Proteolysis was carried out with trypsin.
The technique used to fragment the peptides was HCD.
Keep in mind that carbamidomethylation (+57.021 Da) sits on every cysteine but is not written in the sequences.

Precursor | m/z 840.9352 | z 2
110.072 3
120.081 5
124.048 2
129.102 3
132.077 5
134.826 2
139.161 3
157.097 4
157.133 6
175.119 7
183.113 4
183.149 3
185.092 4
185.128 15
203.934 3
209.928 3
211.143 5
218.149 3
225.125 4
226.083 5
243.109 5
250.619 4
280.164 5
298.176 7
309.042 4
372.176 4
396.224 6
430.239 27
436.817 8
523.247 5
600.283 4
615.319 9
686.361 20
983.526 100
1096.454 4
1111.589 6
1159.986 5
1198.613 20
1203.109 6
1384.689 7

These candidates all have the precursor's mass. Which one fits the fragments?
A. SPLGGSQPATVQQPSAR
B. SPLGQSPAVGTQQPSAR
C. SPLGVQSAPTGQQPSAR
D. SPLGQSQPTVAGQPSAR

Choice D, SPLGQSQPTVAGQPSAR.

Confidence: near certain
Annotation: 157.097 [a2], 175.119 [y1], 183.149 [internal PL-CO], 185.092 [b2], 211.143 [internal PL], 280.164 [b3-H2O], 298.176 [b3], 396.224 [internal PLGQ], 430.239 [y4], 615.319 [y6], 686.361 [y7], 983.526 [y10], 1111.589 [y11], 1198.613 [y12]